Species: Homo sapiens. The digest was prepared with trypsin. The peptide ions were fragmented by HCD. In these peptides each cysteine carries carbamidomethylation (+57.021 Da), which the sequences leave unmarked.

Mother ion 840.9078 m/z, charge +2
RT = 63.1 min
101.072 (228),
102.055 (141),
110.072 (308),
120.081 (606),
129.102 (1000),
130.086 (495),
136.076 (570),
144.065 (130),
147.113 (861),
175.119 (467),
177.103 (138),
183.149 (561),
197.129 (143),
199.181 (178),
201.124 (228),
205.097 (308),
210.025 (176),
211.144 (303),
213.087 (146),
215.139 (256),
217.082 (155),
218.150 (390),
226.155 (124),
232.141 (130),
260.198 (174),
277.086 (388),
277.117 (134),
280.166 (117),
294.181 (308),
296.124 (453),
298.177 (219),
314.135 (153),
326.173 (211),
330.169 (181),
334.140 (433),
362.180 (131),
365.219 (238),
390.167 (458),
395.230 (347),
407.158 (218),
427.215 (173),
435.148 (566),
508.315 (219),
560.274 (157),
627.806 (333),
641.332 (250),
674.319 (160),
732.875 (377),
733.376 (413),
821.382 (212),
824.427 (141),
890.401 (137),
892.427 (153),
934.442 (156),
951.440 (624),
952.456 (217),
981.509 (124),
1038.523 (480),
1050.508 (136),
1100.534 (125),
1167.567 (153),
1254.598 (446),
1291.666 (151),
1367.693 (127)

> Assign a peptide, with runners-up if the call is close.
- DTPISEGPKDFEFAK - almost certain, 99%

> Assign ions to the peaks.
- 102.055: imm E
- 120.081: imm F
- 129.102: y1-H2O
- 130.086: y1-NH3
- 147.113: y1
- 201.124: y2-NH3
- 217.082: b2
- 218.150: y2
- 280.166: internal PIS-H2O
- 296.124: b3-H2O
- 298.177: internal PIS
- 314.135: b3
- 330.169: internal ISE
- 365.219: y3
- 427.215: b4
- 627.806: y11 2+
- 641.332: y5
- 732.875: y13 2+
- 733.376: y13 2+ iso1
- 981.509: y8
- 1038.523: y9
- 1167.567: y10
- 1254.598: y11
- 1367.693: y12